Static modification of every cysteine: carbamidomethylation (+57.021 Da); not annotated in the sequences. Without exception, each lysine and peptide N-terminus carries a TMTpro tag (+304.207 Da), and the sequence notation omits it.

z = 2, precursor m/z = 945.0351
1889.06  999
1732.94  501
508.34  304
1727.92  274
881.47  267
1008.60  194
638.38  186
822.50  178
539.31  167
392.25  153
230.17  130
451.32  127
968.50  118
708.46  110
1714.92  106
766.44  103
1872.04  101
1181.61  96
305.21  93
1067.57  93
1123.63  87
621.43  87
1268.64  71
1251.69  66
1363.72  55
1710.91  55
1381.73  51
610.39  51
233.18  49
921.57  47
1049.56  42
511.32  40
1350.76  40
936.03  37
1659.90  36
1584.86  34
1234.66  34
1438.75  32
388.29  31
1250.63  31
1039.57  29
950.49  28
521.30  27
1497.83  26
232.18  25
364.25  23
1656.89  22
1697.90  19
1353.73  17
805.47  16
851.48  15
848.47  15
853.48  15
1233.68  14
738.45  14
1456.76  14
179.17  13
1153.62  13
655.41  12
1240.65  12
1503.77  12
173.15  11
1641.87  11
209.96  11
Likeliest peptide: SFVQDSVNSLGK
Confidence: 99%
Other candidates: none
Modified residues: only the fixed ones
Calculated monoisotopic mass: 1888.0551 Da
Mass error: +0.3 ppm
Cleavages seen: 11 of 11
Source protein: Ankyrin-3 isoform X22 (ANK3, A0A9F5N0V8)
Residues: 3787-3798
Protein's organism: Python bivittatus
Residues the ladder does not order: none
Peak annotations:
1889.06  999 (precursor)
1732.94  501 (?)
508.34  304 (y2)
1727.92  274 (?)
881.47  267 (b5)
1008.60  194 (y7)
638.38  186 (b3)
822.50  178 (y5)
539.31  167 (b2)
392.25  153 (b1)
230.17  130 (?)
451.32  127 (y1)
968.50  118 (b6)
708.46  110 (y4)
1714.92  106 (?)
766.44  103 (b4)
1872.04  101 (?)
1181.61  96 (b8)
305.21  93 (tag ion)
1067.57  93 (b7)
1123.63  87 (y8)
621.43  87 (y3)
1268.64  71 (b9)
1251.69  66 (y9)
1363.72  55 (b10-H2O)
1710.91  55 (?)
1381.73  51 (b10)
610.39  51 (a3)
233.18  49 (?)
921.57  47 (y6)
1049.56  42 (b7-H2O)
511.32  40 (a2)
1350.76  40 (y10)
936.03  37 (precursor-H2O^2+)
1659.90  36 (?)
1584.86  34 (?)
1234.66  34 (y9-NH3)
1438.75  32 (b11)
388.29  31 (?)
1250.63  31 (b9-H2O)
1039.57  29 (a7)
950.49  28 (b6-H2O)
521.30  27 (b2-H2O)
1497.83  26 (y11)
232.18  25 (?)
364.25  23 (a1)
1656.89  22 (?)
1697.90  19 (?)
1353.73  17 (a10)
805.47  16 (y5-NH3)
851.48  15 (?)
848.47  15 (?)
853.48  15 (?)
1233.68  14 (y9-H2O)
738.45  14 (a4)
1456.76  14 (?)
179.17  13 (?)
1153.62  13 (a8)
655.41  12 (?)
1240.65  12 (a9)
1503.77  12 (?)
173.15  11 (?)
1641.87  11 (?)
209.96  11 (?)

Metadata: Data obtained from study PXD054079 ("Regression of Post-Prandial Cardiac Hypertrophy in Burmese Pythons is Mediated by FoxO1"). In terms of species, the sample is from Python bivittatus. Experimental condition: material: heart ventricle tissue; mixed: pooled feeding timepoints (TMT multiplex). The peptides result from digestion with trypsin. Spectra were acquired on Q Exactive HF-X. Fragments with a clear isotope pattern were recalculated as singly charged ions.